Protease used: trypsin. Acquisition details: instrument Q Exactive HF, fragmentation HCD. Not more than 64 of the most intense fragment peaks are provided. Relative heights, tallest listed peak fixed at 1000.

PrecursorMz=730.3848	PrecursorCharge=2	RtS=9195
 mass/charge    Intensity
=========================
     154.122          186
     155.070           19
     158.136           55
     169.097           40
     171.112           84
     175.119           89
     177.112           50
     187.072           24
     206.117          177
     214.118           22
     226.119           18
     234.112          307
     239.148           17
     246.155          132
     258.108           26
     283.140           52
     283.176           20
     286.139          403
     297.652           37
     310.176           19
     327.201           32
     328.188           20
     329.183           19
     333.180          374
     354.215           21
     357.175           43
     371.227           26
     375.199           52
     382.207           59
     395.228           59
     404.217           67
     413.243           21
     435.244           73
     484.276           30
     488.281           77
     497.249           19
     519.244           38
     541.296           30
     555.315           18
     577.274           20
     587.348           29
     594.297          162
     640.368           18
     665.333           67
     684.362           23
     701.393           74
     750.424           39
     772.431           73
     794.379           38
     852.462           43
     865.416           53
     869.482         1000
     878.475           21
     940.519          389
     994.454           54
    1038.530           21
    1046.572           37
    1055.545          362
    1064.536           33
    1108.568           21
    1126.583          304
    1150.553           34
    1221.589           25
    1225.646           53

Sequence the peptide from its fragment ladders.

Given a precursor m/z of 730.3848 and a charge of 2+, the neutral mass equals 1458.755 Da.

We read the y series from the C-terminus, starting from water plus a proton (19.018):
y1 175.119: +156.101 = R
y2 246.155: +71.036 = A
y3 375.199: +129.044 = E
y4 488.281: +113.082 = L/I
y5 587.348: +99.067 = V
y6 701.393: +114.045 = N
y7 772.431: +71.038 = A
y8 869.482: +97.051 = P
y9 940.519: +71.037 = A
y10 1055.545: +115.026 = D
y11 1126.583: +71.038 = A
y12 1225.646: +99.063 = V
From the final y ion to the full peptide (MH+): 234.12 = a gap that may be A + Y, or F + S, or H + P (this step gives no order)

The steps fix [234.12 Da]VADAPANVLEAR, where a mass stands for residues that they leave open. Each L may be isoleucine.

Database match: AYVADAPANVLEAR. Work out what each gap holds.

AY accounts for the 234.12 gap (calc. 234.100).
Total: 1458.747 Da calculated, 1458.755 Da from the precursor.

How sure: 0.99
Fragment annotation: int. AP = 169.097, int. VA = 171.112, y1 = 175.119, int. AD = 187.072, int. NV = 214.118, y2 = 246.155, int. ADA = 258.108, int. PAN = 283.140, int. VAD = 286.139, int. NVL = 327.201, int. VADA = 357.175, y3 = 375.199, int. PANV = 382.207, y8^2 = 435.244, y4 = 488.281, y5 = 587.348, y6-NH3 = 684.362, y6 = 701.393, y7 = 772.431, y8-NH3 = 852.462, y8 = 869.482, y9 = 940.519, y10 = 1055.545, y11-H2O = 1108.568, y11 = 1126.583, y12 = 1225.646